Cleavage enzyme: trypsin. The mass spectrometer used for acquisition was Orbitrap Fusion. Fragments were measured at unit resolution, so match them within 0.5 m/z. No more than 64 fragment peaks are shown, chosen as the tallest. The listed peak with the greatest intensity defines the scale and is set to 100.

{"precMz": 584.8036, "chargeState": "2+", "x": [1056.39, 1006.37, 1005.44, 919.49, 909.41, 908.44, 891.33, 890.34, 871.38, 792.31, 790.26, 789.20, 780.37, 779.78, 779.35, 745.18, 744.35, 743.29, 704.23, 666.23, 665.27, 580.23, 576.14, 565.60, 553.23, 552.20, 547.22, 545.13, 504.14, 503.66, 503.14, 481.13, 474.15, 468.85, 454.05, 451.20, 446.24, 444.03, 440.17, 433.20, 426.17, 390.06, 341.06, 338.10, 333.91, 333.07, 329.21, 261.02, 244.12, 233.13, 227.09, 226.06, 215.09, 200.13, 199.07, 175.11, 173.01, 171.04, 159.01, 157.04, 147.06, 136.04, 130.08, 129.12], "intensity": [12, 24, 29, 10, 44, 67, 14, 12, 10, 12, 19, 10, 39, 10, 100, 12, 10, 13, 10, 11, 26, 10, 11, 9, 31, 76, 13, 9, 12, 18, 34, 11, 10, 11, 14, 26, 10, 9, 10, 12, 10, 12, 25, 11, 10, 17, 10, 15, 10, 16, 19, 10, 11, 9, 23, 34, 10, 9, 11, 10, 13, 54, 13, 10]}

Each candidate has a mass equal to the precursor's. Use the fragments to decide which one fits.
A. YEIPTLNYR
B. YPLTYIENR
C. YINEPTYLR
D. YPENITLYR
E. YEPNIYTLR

Option: D; peptide: YPENITLYR.

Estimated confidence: 99%
Interpreted peaks:
* 157.04 = y1-H2O
* 175.11 = y1
* 233.13 = a2
* 261.02 = b2
* 333.07 = y5++
* 338.10 = y2
* 390.06 = b3
* 433.20 = y3-H2O
* 451.20 = y3
* 503.14 = y8++
* 552.20 = y4
* 553.23 = y4 M+1
* 665.27 = y5
* 666.23 = y5 M+1
* 779.35 = y6
* 890.34 = y7-H2O
* 891.33 = y7-NH3
* 908.44 = y7
* 909.41 = y7 M+1
* 1005.44 = y8